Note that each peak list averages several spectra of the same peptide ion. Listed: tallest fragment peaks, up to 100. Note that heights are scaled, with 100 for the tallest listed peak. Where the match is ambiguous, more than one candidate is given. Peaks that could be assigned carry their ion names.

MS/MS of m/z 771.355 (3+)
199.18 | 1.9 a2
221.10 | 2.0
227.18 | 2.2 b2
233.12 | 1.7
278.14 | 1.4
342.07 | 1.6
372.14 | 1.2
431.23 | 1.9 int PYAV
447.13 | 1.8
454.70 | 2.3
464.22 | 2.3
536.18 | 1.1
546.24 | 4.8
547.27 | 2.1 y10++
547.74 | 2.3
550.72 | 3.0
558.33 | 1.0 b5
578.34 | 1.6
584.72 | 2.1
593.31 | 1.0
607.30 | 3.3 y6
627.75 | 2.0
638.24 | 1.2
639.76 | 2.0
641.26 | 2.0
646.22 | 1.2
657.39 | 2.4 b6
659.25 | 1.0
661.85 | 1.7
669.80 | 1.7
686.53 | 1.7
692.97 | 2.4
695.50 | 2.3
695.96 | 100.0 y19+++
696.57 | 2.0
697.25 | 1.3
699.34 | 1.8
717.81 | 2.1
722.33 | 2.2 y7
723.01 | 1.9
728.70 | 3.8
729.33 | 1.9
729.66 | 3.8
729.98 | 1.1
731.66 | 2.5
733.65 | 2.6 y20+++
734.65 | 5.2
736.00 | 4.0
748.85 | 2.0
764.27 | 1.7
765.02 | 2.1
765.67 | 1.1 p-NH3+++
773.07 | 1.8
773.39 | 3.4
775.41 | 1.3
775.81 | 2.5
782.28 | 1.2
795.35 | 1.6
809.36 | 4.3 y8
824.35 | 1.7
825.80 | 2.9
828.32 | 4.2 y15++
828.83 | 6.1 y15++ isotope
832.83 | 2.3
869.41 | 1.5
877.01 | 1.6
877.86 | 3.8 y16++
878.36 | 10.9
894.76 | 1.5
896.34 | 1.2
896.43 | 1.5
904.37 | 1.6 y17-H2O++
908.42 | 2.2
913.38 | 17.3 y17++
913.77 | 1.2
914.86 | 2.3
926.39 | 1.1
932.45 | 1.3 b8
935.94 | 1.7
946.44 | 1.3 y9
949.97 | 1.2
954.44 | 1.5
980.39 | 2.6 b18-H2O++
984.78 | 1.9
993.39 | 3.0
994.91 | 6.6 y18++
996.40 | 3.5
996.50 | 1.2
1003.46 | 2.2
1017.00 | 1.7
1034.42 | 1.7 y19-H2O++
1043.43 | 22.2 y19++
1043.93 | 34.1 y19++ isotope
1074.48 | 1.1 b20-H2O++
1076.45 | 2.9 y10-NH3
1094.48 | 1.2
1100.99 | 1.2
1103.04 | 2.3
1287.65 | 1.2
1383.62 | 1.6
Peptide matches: {"LLPYAVDC(cam)GTEFHSDANSTSK": "very strong, 99%"}
PTMs: carbamidomethylation on C8; Chemical formula: C99H150N26O36S; Monoisotopic mass: 2311.0427 Da

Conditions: The biological source of the sample is Zea mays. Peptide fragmentation: CID.